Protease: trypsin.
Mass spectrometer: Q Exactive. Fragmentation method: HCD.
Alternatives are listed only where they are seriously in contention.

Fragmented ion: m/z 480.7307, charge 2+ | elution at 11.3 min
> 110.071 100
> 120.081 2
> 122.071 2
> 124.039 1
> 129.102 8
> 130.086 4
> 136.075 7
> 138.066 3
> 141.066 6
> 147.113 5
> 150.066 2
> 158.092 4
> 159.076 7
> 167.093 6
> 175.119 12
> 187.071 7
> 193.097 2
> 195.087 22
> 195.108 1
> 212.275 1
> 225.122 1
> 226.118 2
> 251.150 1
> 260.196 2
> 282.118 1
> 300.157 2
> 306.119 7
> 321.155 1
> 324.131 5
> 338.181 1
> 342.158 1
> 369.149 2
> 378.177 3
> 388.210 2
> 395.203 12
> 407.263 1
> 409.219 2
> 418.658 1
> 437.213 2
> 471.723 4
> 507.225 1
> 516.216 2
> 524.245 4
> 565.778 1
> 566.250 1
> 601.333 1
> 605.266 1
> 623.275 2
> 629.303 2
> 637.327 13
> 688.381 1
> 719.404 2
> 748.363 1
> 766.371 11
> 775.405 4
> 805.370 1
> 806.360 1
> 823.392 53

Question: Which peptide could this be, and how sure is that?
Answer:
* HGELEGYR: almost certain

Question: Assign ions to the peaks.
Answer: 110.071: H immonium | 136.075: Y immonium | 158.092: y1-NH3 | 159.076: GE-CO internal | 167.093: a2 | 175.119: y1 | 187.071: GE internal | 195.087: b2 | 300.157: GEL internal | 306.119: b3-H2O | 321.155: y2-NH3 | 324.131: b3 | 338.181: y2 | 378.177: y3-NH3 | 395.203: y3 | 409.219: a4 | 437.213: b4 | 471.723: precursor-H2O 2+ | 524.245: y4 | 566.250: b5 | 605.266: b6-H2O | 623.275: b6 | 637.327: y5 | 748.363: y6-H2O | 766.371: y6 | 806.360: y7-NH3 | 823.392: y7

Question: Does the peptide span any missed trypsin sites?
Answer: Missed sites: 0.

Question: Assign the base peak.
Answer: Assignment for m/z 110.071: H immonium, i.e. the immonium ion of histidine.